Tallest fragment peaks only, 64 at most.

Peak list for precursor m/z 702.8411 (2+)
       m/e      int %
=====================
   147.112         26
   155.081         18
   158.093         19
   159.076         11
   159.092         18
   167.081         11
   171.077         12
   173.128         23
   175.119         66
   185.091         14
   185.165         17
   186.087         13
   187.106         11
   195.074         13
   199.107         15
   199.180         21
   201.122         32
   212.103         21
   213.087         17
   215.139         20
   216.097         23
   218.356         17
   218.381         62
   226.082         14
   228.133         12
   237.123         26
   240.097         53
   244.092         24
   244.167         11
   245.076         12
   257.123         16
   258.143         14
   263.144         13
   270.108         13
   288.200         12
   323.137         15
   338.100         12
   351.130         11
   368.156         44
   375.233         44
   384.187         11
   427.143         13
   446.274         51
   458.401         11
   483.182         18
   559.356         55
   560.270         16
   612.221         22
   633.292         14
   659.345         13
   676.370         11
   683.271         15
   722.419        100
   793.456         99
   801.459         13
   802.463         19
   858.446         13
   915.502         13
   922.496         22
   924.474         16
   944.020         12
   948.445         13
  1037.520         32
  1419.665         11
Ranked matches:
1. [-17.0265]-QQQDEAYLASLR 99%
Modifications: cyclisation to pyroglutamate on the N-terminus
Explained intensity: 57%
Bond coverage: 10 of 11
Source protein: FAS-associated factor 2 (FAF2, Q96CS3)
Residues: 291-302
Measured neutral mass: 1403.668 Da
Residues the ladder does not order: Q1-Q2
Fragment ions:
y1-NH3: 158.09
int AS: 159.08
int SL-CO: 173.13
y1: 175.12
int SL: 201.12
a2: 212.10
int QD-CO: 216.10
b2: 240.10
int QD: 244.09
int DE: 245.08
int QQ: 257.12
y2: 288.20
b3-NH3: 351.13
b3: 368.16
y3: 375.23
y4: 446.27
b4: 483.18
y5: 559.36
b5: 612.22
b6: 683.27
y6: 722.42
y7: 793.46
y8: 922.50
y9: 1037.52

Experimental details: Sample organism: Homo sapiens. Recorded for this sample: material: cells; extract: streptavidin pull-down of biotinylated proteins. enzyme=trypsin. Data were collected on Q Exactive HF. Charge deconvolution was applied to those fragments whose charge was readable.